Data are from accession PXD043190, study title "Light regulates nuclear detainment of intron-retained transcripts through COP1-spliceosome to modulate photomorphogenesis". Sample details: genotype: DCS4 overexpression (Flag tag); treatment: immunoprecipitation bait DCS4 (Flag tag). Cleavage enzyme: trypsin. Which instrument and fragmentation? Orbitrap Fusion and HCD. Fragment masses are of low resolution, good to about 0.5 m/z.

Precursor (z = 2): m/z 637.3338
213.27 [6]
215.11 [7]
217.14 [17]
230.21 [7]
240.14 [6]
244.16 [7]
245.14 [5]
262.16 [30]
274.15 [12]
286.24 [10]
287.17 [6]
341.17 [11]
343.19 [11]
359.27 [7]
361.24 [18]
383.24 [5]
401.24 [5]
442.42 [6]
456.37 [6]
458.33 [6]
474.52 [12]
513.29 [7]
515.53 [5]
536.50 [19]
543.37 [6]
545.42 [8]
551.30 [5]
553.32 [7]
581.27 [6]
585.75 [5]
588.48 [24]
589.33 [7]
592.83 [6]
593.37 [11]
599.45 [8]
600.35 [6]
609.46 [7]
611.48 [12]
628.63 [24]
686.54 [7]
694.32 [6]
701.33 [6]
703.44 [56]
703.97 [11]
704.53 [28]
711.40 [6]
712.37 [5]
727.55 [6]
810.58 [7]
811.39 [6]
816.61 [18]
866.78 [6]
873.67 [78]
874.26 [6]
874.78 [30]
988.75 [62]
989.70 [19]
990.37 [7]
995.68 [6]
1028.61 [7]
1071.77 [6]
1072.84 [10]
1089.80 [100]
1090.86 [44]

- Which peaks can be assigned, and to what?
  y2+ at 262.16, b3+ at 286.24, y3+ at 361.24, b4-H2O+ at 383.24, b4+ at 401.24, y4-H2O+ at 456.37, b5+ at 458.33, y4+ at 474.52, y10-H2O++ at 536.50, y10++ at 545.42, b6-H2O+ at 553.32, y5+ at 588.48, y5+ M+1 at 589.33, precursor-H2O++ at 628.63, y6+ at 703.44, y7+ at 816.61, y8+ at 873.67, y9+ at 988.75, y9+ M+1 at 989.70, b10-NH3+ at 995.68, y10-H2O+ at 1071.77, y10+ at 1089.80, y10+ M+1 at 1090.86

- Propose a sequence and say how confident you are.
  ALTDGIDNLVDK
Chance of being right: 99%

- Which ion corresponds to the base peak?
  mz=1089.80; ion=y10+; description=the last 10 residues (TDGIDNLVDK), charge 1+

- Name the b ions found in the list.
  b3, b4 and b5.